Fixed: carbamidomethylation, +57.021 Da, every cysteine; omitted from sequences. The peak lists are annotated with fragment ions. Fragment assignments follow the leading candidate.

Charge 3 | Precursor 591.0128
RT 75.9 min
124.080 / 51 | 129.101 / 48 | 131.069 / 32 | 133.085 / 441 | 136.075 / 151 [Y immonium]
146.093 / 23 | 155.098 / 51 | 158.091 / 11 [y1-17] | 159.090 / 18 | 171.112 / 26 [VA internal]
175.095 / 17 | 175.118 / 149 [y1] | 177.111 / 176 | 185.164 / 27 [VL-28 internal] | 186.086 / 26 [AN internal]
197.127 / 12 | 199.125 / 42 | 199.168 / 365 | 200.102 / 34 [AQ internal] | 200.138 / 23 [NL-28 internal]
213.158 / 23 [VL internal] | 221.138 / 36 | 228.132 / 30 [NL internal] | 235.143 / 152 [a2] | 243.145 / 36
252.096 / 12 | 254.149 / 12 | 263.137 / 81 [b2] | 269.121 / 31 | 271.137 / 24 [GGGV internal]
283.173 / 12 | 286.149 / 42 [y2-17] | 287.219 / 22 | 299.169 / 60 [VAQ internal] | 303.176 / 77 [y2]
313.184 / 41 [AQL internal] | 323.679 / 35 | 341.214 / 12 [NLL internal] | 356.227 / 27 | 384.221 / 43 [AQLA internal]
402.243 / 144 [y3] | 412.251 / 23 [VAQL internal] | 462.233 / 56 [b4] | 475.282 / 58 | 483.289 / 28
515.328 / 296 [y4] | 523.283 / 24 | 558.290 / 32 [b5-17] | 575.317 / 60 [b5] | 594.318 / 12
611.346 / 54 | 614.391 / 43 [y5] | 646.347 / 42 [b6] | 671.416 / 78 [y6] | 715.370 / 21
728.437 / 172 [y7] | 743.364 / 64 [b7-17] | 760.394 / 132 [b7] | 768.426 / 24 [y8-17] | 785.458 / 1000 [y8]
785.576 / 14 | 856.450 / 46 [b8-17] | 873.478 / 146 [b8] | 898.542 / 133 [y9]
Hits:
* YVAQLANLLGGGVLVQR (confidence 99%)
Molecular formula: C80H135N23O22; Calculated mass: 1770.0152 Da; Matched intensity: 67%; Backbone bonds with an ion: 14 of 16; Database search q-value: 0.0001; Residues the ladder does not order: Y1-V2, A3-Q4

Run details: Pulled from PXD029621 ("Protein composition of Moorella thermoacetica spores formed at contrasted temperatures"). The sample material stems from Moorella thermoacetica ATCC 39073. Conditions of this sample: strain: ATCC 39073; material: spores; treatment: sporulation at 55 °C; medium: meat liver agar; extract: total spore protein extract. The protease used was trypsin. MS2 spectra: HCD, acquired on Exactive Plus.